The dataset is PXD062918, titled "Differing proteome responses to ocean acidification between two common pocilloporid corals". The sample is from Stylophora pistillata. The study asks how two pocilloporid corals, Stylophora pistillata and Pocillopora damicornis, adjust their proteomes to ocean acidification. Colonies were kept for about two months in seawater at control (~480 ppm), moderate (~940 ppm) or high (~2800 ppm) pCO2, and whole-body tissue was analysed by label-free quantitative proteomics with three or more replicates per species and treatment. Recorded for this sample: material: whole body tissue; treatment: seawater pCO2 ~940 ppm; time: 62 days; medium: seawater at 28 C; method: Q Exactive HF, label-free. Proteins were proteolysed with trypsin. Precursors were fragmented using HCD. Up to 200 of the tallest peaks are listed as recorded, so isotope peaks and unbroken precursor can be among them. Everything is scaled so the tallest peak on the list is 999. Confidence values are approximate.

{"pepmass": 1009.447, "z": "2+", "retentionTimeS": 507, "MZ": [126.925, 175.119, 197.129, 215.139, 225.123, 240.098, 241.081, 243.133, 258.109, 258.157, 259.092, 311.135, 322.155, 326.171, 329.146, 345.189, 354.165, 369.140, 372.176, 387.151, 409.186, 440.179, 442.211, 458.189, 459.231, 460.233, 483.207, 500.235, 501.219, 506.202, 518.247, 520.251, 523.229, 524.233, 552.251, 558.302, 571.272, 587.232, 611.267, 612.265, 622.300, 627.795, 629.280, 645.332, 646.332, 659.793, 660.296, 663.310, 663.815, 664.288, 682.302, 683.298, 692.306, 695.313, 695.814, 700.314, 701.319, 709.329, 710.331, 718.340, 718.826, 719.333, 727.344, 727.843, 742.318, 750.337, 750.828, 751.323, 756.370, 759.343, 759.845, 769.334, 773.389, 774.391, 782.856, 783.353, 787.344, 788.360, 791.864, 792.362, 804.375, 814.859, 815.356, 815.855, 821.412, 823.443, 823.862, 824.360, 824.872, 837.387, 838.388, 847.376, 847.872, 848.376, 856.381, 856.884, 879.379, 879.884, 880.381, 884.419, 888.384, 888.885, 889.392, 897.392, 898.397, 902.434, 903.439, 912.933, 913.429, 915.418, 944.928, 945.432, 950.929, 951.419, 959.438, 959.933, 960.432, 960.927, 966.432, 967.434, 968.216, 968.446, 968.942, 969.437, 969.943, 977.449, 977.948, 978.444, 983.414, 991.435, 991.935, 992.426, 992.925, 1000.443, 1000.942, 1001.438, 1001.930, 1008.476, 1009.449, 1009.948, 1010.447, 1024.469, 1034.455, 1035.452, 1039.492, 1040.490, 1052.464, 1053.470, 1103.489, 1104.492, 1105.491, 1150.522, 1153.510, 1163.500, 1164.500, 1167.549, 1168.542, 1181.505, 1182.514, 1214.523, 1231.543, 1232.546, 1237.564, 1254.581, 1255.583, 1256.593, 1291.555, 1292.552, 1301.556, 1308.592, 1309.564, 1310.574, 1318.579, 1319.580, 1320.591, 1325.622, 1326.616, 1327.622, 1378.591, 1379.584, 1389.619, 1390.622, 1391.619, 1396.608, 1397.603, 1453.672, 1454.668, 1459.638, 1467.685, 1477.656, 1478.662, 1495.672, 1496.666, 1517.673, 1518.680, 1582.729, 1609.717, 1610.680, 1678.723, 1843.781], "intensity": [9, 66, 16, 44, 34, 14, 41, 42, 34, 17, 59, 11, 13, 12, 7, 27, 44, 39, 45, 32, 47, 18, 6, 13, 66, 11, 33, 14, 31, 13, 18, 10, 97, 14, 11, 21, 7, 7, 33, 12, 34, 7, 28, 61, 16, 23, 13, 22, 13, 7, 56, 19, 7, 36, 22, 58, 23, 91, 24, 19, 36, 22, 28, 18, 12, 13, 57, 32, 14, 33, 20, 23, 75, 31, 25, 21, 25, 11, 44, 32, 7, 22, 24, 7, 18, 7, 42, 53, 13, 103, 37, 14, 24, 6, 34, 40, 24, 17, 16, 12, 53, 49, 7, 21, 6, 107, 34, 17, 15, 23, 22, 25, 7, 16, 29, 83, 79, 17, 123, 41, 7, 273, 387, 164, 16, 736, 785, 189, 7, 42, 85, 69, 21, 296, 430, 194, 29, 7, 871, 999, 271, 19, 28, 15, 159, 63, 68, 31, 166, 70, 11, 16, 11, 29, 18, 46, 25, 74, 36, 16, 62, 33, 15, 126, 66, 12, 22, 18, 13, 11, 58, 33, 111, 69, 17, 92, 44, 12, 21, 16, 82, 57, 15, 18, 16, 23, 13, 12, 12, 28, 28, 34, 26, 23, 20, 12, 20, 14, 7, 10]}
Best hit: ELEEQASQHEQSVNSM(ox)R (prob. 0.99)
Monoisotopic mass: 2016.8807 Da
Protein match: Myosin heavy chain, striated muscle (AWC38_SpisGene5058, A0A2B4SM05)
Residues: 1164-1180
Residues the ladder does not order: none
Fragment assignments: y1 175.119; y2 322.155; y3 409.186; y4 523.229; y5 622.300; y6 709.329; y7 837.387; y8 966.432; y9 1103.489; y9++ 552.251; y10 1231.543; y11 1318.579; y11++ 659.793; y12 1389.619; y12++ 695.313; y13 1517.673; y13++ 759.343; y14++ 823.862; y15++ 888.384; y16++ 944.928; b2 243.133; b3 372.176; b4 501.219; b5 629.280; b6 700.314; b7 787.344; b9 1052.464; b10 1181.505; b11 1309.564; b12 1396.608; b13 1495.672; b14 1609.717; b16 1843.781; y2-CH4SO 258.157; y3-CH4SO 345.189; y4-CH4SO 459.231; y4-NH3 506.202; y5-CH4SO 558.302; y6-CH4SO 645.332; y6-NH3 692.306; y7-CH4SO 773.389; y8-CH4SO 902.434; y9-CH4SO 1039.492; y9-CH4SO++ 520.251; y10-CH4SO 1167.549; y10-NH3 1214.523; y11-CH4SO 1254.581; y11-NH3 1301.556; y11-CH4SO++ 627.795; y12-CH4SO 1325.622; y12-CH4SO++ 663.310; y13-CH4SO 1453.672; y13-CH4SO++ 727.344; y13-H2O++ 750.337; y13-NH3++ 750.828; y14-CH4SO 1582.729; y14-CH4SO++ 791.864; y14-H2O++ 814.859; y15-CH4SO++ 856.381; y15-H2O++ 879.379; y16-CH4SO++ 912.933; b2-H2O 225.123; b3-H2O 354.165; b4-H2O 483.207; b5-H2O 611.267; b6-H2O 682.302; b7-H2O 769.334; b8-H2O 897.392; b9-H2O 1034.455; b10-H2O 1163.500; b11-H2O 1291.555; b12-H2O 1378.591; b13-H2O 1477.656; b15-H2O 1678.723; a2 215.139; a9 1024.469; a10 1153.510; parent-CH4SO++ 977.449; parent-H2O++ 1000.443; parent-NH3++ 1000.942; parent++ 1009.449; int EQ-H2O 240.098; int EE-H2O 241.081; int EQ 258.109; int EE 259.092; int EQA-H2O 311.135; int EQA 329.146; int EEQ-H2O 369.140; int EEQ 387.151; int EEQA 458.189; int LEEQ 500.235; y4-CH4SO iso1 460.233; y4 iso1 524.233; b5-H2O iso1 612.265; y6-CH4SO iso1 646.332; y11++ iso1 660.296; y12-CH4SO++ iso1 663.815; y12++ iso1 695.814; b6 iso1 701.319; y6 iso1 710.331; y13-CH4SO++ iso1 727.843; y13-NH3++ iso1 751.323; y13++ iso1 759.845; y7-CH4SO iso1 774.391; y14-CH4SO++ iso1 792.362; y14-H2O++ iso1 815.356; y14-H2O++ iso2 815.855; y14++ iso1 824.360; y7 iso1 838.388; y15-CH4SO++ iso1 856.884; y15-H2O++ iso1 879.884; y15-H2O++ iso2 880.381; y15++ iso1 888.885; y15++ iso2 889.392; b8-H2O iso1 898.397; y8-CH4SO iso1 903.439; y16-CH4SO++ iso1 913.429; y16++ iso1 945.432; y8 iso1 967.434; parent-CH4SO++ iso1 977.948; parent-CH4SO++ iso2 978.444; parent-NH3++ iso1 1001.438; parent++ iso1 1009.948; parent++ iso2 1010.447; b9-H2O iso1 1035.452; y9-CH4SO iso1 1040.490; b9 iso1 1053.470; y9 iso1 1104.492; y9 iso2 1105.491; b10-H2O iso1 1164.500; y10-CH4SO iso1 1168.542; b10 iso1 1182.514; y10 iso1 1232.546; y11-CH4SO iso1 1255.583; y11-CH4SO iso2 1256.593; b11-H2O iso1 1292.552; b11 iso1 1310.574; y11 iso1 1319.580; y11 iso2 1320.591; y12-CH4SO iso1 1326.616; y12-CH4SO iso2 1327.622; b12-H2O iso1 1379.584; y12 iso1 1390.622; y12 iso2 1391.619; b12 iso1 1397.603; y13-CH4SO iso1 1454.668; b13-H2O iso1 1478.662; b13 iso1 1496.666; y13 iso1 1518.680